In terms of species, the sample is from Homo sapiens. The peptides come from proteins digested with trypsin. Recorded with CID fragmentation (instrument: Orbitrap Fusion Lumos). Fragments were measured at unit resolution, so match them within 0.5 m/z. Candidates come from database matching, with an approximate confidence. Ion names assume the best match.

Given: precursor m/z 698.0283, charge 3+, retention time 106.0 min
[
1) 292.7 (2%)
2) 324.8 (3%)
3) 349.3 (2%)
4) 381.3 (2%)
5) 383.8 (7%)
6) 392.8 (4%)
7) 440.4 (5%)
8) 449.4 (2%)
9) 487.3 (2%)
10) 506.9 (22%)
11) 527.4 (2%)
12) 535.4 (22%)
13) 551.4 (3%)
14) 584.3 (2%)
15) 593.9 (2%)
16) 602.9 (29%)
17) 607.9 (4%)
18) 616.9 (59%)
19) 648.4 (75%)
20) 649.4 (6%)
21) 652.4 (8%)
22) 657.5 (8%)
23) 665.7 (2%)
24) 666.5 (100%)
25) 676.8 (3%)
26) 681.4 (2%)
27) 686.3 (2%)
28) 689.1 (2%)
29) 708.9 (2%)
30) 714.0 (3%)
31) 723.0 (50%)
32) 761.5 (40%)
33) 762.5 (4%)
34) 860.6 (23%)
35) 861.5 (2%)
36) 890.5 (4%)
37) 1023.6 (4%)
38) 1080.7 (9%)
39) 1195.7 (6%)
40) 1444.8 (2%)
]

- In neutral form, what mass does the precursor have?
  M = (m/z − 1.00728) × 3 = 2091.063 Da.

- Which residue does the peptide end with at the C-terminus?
  R, that is, arginine.

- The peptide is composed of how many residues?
  Residue count: 17.

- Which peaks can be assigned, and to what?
  551.4 -> y5, 648.4 -> y6 +P, 324.8 -> y6(2+), 761.5 -> y7 +L, 381.3 -> y7(2+), 860.6 -> y8 +V, 1023.6 -> y9 +Y, 1080.7 -> y10 +G, 1195.7 -> y11 +D, 527.4 -> b2 +[TMT6plex]-C[Carbamidomethyl]H, 584.3 -> b3 +G, 349.3 -> b4(2+) +L, 392.8 -> b5(2+) +S, 449.4 -> b6(2+) +I, 506.9 -> b7(2+) +D, 535.4 -> b8(2+) +G, 616.9 -> b9(2+) +Y, 666.5 -> b10(2+) +V, 1444.8 -> b11 +L, 723.0 -> b11(2+), 607.9 -> b9-18(2+), 657.5 -> b10-18(2+), 714.0 -> b11-18(2+), 649.4 -> y6 M+1, 861.5 -> y8 M+1

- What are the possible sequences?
  [TMT6plex]-C[Carbamidomethyl]HGLSIDGYVLPSSTTR - 0.99

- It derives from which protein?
  Phosphorylase b kinase regulatory subunit alpha, liver isoform (PHKA2, P46019), residues 1095 to 1111.

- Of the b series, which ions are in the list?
  b2, b3, b4, b5, b6, b7, b8, b9, b10 and b11.

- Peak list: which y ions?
  y5, y6, y7, y8, y9, y10 and y11.